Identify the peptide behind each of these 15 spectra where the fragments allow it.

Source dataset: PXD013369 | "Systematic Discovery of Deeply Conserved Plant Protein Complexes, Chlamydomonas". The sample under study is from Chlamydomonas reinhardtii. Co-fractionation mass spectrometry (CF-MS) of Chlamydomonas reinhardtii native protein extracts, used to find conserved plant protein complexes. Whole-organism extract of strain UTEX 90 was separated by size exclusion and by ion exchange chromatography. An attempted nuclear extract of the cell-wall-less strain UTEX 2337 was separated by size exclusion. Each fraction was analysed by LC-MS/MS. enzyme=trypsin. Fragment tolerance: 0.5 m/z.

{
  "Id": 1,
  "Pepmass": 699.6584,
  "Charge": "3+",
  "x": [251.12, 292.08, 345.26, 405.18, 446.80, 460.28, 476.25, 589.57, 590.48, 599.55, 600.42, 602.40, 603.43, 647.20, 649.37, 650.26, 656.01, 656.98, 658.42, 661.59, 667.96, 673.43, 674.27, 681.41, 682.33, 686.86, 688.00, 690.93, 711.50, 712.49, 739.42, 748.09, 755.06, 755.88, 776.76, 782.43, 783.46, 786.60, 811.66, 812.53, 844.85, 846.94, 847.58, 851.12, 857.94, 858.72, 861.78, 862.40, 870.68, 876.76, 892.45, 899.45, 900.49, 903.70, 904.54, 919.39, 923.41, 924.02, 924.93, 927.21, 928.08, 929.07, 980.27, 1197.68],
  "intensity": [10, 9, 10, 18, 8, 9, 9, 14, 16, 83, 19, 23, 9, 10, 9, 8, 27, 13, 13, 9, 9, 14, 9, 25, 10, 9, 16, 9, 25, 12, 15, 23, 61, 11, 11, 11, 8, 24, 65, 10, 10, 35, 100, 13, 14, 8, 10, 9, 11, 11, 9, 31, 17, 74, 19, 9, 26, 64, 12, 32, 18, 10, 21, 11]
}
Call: HLMC(cam)IEDPFELNHDLGR with an M+1 precursor (prob. 0.60)
Identified fragments:
251.12,b2
345.26,y3
460.28,y4
599.55,y10^2
711.50,y6
712.49,y6 M+1
857.94,y14^2
876.76,b14^2
899.45,b7
900.49,b7 M+1
923.41,y15^2
980.27,y16^2
1197.68,y10

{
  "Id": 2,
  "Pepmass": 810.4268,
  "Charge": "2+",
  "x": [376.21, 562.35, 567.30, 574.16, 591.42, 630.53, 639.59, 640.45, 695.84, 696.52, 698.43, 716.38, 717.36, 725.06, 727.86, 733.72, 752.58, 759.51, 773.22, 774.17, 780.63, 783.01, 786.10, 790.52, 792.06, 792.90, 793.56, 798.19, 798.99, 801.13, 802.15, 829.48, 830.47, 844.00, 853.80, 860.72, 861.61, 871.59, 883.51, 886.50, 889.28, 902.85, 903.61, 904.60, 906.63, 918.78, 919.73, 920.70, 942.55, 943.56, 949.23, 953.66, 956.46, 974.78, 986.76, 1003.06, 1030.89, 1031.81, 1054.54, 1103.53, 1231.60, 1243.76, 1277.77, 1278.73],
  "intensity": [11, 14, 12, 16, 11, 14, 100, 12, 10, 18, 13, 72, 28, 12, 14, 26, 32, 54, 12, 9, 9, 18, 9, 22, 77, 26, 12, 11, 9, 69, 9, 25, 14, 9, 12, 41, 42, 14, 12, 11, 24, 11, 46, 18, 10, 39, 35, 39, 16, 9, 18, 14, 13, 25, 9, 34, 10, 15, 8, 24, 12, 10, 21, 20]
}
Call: DLLPTHLLPGADGDGK with an M+1 precursor (prob. 0.99)
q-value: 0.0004
Identified fragments:
376.21,y4
562.35,y6
639.59,y13^2
716.38,y8
717.36,y8 M+1
752.58,y15^2
790.52,b7
801.13,parent-H2O^2
829.48,y9
830.47,y9 M+1
903.61,b8
904.60,b8 M+1
942.55,y10
943.56,y10 M+1
1243.76,b12
1277.77,y13
1278.73,y13 M+1

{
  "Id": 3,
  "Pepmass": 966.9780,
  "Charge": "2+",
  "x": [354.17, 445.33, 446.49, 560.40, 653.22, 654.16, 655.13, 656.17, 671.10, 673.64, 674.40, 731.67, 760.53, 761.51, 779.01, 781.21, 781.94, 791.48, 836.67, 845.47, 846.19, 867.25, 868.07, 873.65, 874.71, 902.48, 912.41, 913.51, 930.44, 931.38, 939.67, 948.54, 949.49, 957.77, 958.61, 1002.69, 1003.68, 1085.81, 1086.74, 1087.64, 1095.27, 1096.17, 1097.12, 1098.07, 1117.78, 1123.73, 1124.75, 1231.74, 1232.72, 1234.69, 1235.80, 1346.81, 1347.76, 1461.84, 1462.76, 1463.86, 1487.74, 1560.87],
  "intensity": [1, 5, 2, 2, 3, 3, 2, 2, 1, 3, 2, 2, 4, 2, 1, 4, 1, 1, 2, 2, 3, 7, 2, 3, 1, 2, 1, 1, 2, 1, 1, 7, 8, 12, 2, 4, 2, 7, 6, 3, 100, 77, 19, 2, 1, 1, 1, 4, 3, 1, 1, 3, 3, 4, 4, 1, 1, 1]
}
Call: ELEVDDNDELSLDLGKK with an M+1 precursor (prob. 0.90)
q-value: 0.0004
Identified fragments:
445.33,y4
446.49,y4 M+1
560.40,y5
673.64,y6
731.67,y13^2
760.53,y7
761.51,y7 M+1
781.21,y14^2
836.67,y15-H2O^2
845.47,y15^2
873.65,y8
874.71,y8 M+1
930.44,b8
931.38,b8 M+1
957.77,parent-H2O^2
1002.69,y9
1003.68,y9 M+1
1231.74,y11
1232.72,y11 M+1
1346.81,y12
1347.76,y12 M+1
1461.84,y13
1462.76,y13 M+1
1487.74,b13

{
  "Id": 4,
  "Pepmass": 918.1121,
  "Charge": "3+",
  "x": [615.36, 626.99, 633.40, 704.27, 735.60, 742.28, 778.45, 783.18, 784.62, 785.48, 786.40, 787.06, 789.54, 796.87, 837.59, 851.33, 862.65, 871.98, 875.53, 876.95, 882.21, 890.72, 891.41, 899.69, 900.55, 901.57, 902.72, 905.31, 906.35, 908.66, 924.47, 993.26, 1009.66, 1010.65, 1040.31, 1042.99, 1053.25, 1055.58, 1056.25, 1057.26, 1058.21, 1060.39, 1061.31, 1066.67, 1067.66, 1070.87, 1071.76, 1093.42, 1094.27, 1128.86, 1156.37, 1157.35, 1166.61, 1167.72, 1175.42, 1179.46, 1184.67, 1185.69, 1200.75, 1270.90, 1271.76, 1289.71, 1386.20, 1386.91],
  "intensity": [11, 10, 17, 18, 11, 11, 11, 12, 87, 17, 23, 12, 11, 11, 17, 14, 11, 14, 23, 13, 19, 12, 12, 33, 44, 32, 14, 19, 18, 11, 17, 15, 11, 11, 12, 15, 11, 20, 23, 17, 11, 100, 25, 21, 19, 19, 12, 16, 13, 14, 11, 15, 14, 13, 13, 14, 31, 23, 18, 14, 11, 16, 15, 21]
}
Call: ISGHTHPPELDPAFWGFKDTDLDR with an M+1 precursor (prob. 0.90)
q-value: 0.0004
Identified fragments:
615.36,b6-H2O
626.99,y10^2
633.40,b6
784.62,y13^2
871.98,b16^2
1009.66,b18^2 or y8
1060.39,y18^2
1128.86,y19^2
1184.67,b11
1185.69,b11 M+1

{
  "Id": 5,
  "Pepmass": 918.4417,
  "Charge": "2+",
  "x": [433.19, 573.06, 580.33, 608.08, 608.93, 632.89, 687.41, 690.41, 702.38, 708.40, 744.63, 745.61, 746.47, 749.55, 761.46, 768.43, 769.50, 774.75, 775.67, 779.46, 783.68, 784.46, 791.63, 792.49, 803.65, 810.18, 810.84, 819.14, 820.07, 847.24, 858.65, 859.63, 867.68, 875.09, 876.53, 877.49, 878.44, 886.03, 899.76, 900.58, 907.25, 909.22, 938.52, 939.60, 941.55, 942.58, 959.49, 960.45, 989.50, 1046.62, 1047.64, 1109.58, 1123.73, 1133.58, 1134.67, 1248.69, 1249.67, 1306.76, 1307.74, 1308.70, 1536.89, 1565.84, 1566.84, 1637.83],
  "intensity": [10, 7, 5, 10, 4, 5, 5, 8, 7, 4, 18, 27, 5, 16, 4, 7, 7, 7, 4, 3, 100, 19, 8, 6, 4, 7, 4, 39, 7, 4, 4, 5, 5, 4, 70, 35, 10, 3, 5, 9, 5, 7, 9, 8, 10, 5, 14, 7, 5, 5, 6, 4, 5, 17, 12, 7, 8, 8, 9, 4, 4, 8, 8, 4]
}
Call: TPAPGYDSGLPAQYNQR with an M+1 precursor (prob. 0.99)
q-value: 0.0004
Identified fragments:
580.33,y4
690.41,y5-H2O
702.38,b7
708.40,y5
779.46,y6
783.68,y14^2
819.14,y15^2
867.68,y16^2
876.53,y7
877.49,y7 M+1
941.55,b10-H2O
942.58,b10-H2O M+1
959.49,b10
960.45,b10 M+1
989.50,y8
1046.62,y9
1109.58,b12-H2O
1133.58,y10
1134.67,y10 M+1
1248.69,y11
1565.84,y14
1566.84,y14 M+1

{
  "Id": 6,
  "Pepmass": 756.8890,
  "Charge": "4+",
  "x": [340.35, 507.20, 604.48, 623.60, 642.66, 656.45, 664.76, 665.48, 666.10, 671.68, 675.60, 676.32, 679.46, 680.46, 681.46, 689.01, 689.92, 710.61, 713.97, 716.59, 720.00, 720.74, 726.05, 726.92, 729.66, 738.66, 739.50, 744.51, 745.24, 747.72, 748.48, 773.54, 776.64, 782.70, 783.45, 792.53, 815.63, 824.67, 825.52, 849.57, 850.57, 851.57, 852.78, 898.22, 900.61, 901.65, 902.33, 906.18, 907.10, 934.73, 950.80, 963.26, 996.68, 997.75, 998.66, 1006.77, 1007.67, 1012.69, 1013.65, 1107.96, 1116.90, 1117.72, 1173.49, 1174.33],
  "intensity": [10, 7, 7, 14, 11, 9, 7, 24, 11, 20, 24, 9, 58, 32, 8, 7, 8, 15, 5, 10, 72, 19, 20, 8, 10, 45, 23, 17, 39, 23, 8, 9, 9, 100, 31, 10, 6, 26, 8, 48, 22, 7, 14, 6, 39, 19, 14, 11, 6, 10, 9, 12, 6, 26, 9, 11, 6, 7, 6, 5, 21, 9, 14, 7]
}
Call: VHLQHVGHPIANDTQYGGSYGLPLFFR with an M+1 precursor (prob. 0.80); alternatively VHLQHVGHPIAN(deam)DTQYGGSYGLPLFFR (prob. 0.05)
The 1 Da shift has two readings: isotope or deamidation.
Identified fragments, taking the likeliest candidate:
340.35,y5^2
604.48,b16^3
623.60,b17^3
642.66,b18^3
679.46,y5
680.46,y5 M+1
689.01,y12^2
782.70,b22^3
792.53,y6
815.63,b15-H2O^2
824.67,b15^2
849.57,y7
850.57,y7 M+1
906.18,b16^2
934.73,b17^2
950.80,b26^3
963.26,b18^2
1006.77,b19^2
1012.69,y8
1013.65,y8 M+1
1116.90,b21^2
1173.49,b22^2

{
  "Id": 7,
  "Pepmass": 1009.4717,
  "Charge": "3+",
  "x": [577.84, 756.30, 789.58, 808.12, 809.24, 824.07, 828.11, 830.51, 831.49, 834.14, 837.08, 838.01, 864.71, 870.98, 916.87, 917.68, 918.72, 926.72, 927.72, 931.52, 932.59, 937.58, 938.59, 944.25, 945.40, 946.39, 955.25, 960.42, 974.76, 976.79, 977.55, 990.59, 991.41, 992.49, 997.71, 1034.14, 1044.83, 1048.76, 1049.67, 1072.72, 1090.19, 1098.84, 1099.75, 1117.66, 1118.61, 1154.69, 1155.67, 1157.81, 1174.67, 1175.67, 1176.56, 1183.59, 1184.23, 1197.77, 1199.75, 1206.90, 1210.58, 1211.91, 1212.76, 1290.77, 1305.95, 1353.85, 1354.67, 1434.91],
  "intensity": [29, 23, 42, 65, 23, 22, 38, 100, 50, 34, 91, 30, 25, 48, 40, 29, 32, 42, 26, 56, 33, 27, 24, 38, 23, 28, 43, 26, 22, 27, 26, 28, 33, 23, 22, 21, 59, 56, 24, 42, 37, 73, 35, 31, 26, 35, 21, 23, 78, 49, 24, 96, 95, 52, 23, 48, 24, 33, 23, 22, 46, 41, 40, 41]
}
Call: WDDPTPARPSETPAGSWGGETPAGAGAGTTK with an M+1 precursor (prob. 0.85)
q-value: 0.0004
Identified fragments:
830.51,y10
831.49,y10 M+1
837.08,y19^2
926.72,b17^2
931.52,y11
932.59,y11 M+1
955.25,b18^2
974.76,b19-H2O^2
1098.84,b21^2
1117.66,y13
1118.61,y13 M+1
1157.81,y25^2
1174.67,y14
1175.67,y14 M+1
1353.85,b12 or y29-H2O^2

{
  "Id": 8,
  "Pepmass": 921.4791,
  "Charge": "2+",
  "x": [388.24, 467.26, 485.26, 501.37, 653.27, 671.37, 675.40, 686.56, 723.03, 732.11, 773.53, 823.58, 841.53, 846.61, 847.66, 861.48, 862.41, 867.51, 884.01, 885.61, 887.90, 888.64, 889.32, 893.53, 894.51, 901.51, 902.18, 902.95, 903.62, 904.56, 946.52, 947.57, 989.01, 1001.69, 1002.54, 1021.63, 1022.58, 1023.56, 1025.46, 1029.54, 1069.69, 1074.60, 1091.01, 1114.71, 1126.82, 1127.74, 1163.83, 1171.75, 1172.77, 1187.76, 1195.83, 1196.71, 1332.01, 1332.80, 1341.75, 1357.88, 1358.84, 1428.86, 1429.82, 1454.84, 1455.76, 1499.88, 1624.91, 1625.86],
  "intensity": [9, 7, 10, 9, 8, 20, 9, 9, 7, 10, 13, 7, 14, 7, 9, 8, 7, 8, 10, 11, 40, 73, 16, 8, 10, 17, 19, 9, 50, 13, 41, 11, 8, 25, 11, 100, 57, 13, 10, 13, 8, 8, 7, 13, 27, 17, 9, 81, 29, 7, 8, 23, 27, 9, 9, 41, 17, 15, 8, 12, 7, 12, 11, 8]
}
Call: N(deam)GAVAAWGLNNSGQLGIAK (prob. 0.95)
Mass error: +0.3 ppm
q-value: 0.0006
Identified fragments:
388.24,y4
467.26,b6-H2O
485.26,b6
501.37,y5 or y10^2
671.37,b7
686.56,y7
773.53,y8
823.58,b9-H2O
841.53,b9
1001.69,y10
1002.54,y10 M+1
1069.69,b11
1114.71,y11
1171.75,y12
1172.77,y12 M+1
1195.83,b13-H2O
1196.71,b13-NH3
1341.75,b14
1357.88,y13
1358.84,y13 M+1
1428.86,y14
1429.82,y14 M+1
1454.84,b15
1455.76,b15 M+1
1499.88,y15
1624.91,b17
1625.86,b17 M+1

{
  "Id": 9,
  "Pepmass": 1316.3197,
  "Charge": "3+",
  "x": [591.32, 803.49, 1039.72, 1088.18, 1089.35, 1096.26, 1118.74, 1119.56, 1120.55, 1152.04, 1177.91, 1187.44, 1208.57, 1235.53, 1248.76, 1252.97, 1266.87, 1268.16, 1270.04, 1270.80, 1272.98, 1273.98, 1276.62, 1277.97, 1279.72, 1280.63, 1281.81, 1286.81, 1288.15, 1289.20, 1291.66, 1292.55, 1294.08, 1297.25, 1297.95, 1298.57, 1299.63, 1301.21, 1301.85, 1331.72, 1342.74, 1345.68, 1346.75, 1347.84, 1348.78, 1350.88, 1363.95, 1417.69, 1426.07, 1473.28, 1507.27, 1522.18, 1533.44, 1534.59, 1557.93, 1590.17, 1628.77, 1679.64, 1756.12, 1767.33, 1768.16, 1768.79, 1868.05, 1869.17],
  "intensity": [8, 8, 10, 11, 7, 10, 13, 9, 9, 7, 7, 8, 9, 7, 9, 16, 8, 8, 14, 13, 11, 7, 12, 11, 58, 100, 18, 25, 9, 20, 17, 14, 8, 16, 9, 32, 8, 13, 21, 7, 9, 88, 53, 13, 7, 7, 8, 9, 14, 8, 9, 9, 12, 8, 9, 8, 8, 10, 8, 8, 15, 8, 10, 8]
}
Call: GELIPDSM(ox)VGDVVLEALLFQAC(cam)QVPEC(cam)GVLVDGFPR with an M+1 precursor (prob. 0.90)
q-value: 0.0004
Identified fragments:
591.32,y5
803.49,y7
1187.44,b22^2
1248.76,y11
1252.97,y22^2
1345.68,y12
1346.75,y12 M+1
1628.77,b30^2
1767.33,y32^2
1868.05,b18
1869.17,b18 M+1

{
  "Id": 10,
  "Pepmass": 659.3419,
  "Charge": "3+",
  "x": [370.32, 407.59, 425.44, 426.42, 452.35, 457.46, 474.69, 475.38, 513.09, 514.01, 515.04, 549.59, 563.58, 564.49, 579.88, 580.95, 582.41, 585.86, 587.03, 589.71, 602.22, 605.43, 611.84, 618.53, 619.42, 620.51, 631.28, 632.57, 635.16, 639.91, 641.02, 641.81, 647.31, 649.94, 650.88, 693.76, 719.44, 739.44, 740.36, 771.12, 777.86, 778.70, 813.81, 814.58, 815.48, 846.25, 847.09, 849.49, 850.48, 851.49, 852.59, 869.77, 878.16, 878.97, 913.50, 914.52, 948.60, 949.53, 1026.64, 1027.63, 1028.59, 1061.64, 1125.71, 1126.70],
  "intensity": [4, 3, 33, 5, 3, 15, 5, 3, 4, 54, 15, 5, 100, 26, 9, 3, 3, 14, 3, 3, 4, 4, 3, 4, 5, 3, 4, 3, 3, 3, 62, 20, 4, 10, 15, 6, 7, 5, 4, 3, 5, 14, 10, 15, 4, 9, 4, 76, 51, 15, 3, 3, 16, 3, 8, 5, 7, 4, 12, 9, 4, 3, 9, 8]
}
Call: RADWEGVVLVPFVDESR with an M+2 precursor (prob. 0.85)
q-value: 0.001
Identified fragments:
425.44,y7^2
457.46,b8^2
514.01,b9^2
563.58,b10^2
605.43,y5
649.94,y12-H2O^2
814.58,b7
815.48,b7 M+1
849.49,y7
850.48,y7 M+1
913.50,b8
914.52,b8 M+1
948.60,y8
949.53,y8 M+1
1026.64,b9
1027.63,b9 M+1
1061.64,y9
1125.71,b10
1126.70,b10 M+1

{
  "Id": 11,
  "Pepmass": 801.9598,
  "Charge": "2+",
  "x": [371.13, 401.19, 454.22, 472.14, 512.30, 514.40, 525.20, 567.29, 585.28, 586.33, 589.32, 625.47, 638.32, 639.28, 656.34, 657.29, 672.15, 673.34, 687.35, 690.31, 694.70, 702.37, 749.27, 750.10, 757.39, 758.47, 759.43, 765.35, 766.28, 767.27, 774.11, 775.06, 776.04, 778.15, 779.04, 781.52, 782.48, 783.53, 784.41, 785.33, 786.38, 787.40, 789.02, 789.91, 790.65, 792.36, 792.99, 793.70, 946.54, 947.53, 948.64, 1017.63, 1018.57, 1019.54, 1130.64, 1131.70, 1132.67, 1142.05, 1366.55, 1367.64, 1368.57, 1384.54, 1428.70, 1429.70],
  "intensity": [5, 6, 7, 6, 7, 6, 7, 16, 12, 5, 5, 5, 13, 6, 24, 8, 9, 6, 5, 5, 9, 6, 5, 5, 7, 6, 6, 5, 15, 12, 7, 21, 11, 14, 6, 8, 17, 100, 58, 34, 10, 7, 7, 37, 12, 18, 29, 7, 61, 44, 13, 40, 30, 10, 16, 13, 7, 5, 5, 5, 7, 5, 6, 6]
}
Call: LTAGELAFPGMIILR with an M+1 precursor (prob. 0.99)
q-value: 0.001
Identified fragments:
401.19,y3
454.22,b5-H2O
472.14,b5
514.40,y4
567.29,b6-H2O
585.28,b6
586.33,b6 M+1
638.32,b7-H2O
639.28,b7-H2O M+1
656.34,b7
657.29,b7 M+1
694.70,y13^2
702.37,y6
781.52,y7-H2O
782.48,y7-NH3
792.36,parent-H2O^2
946.54,y8
947.53,y8 M+1
1017.63,y9
1018.57,y9 M+1
1130.64,y10
1131.70,y10 M+1

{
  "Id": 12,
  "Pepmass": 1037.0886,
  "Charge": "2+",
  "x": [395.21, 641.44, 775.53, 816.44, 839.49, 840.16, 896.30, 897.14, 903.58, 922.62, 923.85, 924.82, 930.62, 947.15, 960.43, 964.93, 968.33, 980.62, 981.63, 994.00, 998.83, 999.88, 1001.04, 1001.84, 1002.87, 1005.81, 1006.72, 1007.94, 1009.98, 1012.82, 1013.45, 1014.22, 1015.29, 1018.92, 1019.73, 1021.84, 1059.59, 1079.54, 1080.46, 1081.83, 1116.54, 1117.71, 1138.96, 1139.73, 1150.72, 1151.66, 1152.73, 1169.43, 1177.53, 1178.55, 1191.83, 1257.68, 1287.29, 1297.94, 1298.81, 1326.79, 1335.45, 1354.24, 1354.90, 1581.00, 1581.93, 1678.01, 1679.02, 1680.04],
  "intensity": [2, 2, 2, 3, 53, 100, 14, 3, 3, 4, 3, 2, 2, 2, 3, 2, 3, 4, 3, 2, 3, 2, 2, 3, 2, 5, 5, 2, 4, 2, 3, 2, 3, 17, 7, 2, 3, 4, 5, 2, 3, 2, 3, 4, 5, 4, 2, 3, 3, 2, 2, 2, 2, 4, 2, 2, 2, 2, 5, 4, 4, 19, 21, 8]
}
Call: APILPPWFLGPVEAAAVAPR with an M+1 precursor (prob. 0.65)
Identified fragments:
395.21,b4
775.53,b7
839.49,y16^2
896.30,y17^2
922.62,b8
980.62,y10
981.63,y10 M+1
1150.72,y12
1151.66,y12 M+1
1297.94,y13
1298.81,y13 M+1
1581.00,y15
1581.93,y15 M+1
1678.01,y16
1679.02,y16 M+1

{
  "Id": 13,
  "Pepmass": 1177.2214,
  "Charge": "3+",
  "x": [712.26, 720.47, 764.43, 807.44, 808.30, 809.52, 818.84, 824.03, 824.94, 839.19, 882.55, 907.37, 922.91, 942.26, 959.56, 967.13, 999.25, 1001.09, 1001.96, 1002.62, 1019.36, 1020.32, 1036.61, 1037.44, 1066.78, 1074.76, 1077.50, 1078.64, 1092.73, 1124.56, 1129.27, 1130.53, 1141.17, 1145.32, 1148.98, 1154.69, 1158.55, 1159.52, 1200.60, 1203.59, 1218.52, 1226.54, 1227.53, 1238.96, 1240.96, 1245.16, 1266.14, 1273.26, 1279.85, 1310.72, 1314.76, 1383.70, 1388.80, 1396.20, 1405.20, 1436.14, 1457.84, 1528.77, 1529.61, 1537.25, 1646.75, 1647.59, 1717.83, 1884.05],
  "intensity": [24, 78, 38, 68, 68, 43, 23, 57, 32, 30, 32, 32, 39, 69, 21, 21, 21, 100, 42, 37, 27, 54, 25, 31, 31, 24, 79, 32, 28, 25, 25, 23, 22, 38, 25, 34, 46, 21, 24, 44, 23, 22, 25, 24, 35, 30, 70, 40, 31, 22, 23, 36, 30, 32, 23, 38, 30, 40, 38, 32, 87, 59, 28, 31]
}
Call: RPSPTSSMDVAAGSLAPSVAPSEQQPSESTGSQER with an M+1 precursor (prob. 0.90)
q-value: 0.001
Identified fragments:
764.43,y7
824.03,y15^2
942.26,b20^2
959.56,b9
1001.09,y19^2
1036.61,y20^2
1077.50,y10
1078.64,y10 M+1
1200.60,b12 or y24^2
1226.54,b25^2
1457.84,b15
1528.77,b16
1529.61,b16 M+1
1646.75,y15
1647.59,y15 M+1
1717.83,y16

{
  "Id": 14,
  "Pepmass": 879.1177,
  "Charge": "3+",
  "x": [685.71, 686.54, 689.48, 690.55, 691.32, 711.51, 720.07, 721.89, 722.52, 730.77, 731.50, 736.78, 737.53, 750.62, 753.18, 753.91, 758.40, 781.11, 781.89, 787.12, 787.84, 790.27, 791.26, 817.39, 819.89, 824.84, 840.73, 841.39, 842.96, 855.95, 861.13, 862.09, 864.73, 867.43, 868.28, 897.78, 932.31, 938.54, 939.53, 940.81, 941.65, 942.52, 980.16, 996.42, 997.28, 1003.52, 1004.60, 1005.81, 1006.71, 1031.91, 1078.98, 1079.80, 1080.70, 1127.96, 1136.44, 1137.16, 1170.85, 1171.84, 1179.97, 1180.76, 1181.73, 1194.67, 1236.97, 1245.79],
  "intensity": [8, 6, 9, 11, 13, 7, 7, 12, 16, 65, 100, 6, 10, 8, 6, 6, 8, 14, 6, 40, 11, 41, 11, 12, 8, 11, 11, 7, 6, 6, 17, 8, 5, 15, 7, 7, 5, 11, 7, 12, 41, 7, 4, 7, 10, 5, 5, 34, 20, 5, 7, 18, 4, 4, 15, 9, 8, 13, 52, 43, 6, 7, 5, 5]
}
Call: YLSNFESN(deam)TPQC(cam)RPPKPTGLVTK (prob. 0.35); alternatively YLSNFESNTPQC(cam)RPPKPTGLVTK with an M+1 precursor (prob. 0.20); alternatively YLSNFESNTPQ(deam)C(cam)RPPKPTGLVTK (prob. 0.10)
The 1 Da shift has two readings: isotope or deamidation.
Identified fragments, taking the likeliest candidate:
721.89,b12^2
787.12,y21^3
790.27,y14^2
840.73,y15^2
841.39,b7
941.65,y17^2
1005.81,y18^2
1079.80,y19^2 or b19-H2O^2
1179.97,y21^2
1194.67,b21^2

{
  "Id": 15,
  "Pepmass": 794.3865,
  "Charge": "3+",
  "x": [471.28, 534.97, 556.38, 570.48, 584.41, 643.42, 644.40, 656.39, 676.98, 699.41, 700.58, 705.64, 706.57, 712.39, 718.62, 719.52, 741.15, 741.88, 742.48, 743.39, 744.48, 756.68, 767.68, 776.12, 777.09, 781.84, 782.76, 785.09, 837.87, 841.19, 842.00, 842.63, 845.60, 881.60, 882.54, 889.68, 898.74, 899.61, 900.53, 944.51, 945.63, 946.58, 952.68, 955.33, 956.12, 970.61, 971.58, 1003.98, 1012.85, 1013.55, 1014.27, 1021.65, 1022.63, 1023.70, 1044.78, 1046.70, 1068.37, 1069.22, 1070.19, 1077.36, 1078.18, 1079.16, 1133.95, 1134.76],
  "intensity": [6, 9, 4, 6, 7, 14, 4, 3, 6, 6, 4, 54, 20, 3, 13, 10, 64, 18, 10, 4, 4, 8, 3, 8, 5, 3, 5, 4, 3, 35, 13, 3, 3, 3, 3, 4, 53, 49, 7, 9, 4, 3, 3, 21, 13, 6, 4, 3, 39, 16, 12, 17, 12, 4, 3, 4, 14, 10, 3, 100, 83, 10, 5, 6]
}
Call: LLEDLDSLAGNVAFQHC(cam)YTGR with an M+2 precursor (prob. 0.85); alternatively LLEDLDSLAGN(deam)VAFQHC(cam)YTGR with an M+1 precursor (prob. 0.10)
The 1 Da shift has two readings: isotope or deamidation.
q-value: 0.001
Identified fragments, taking the likeliest candidate:
471.28,b4
534.97,y8^2
584.41,b5
676.98,y11^2
699.41,b6
705.64,y12^2
718.62,y19^3
741.15,y13^2
841.19,y15^2
898.74,y16^2
955.33,y17^2
970.61,b9
971.58,b9 M+1
1012.85,y18^2
1068.37,y8
1069.22,y8 M+1
1077.36,y19^2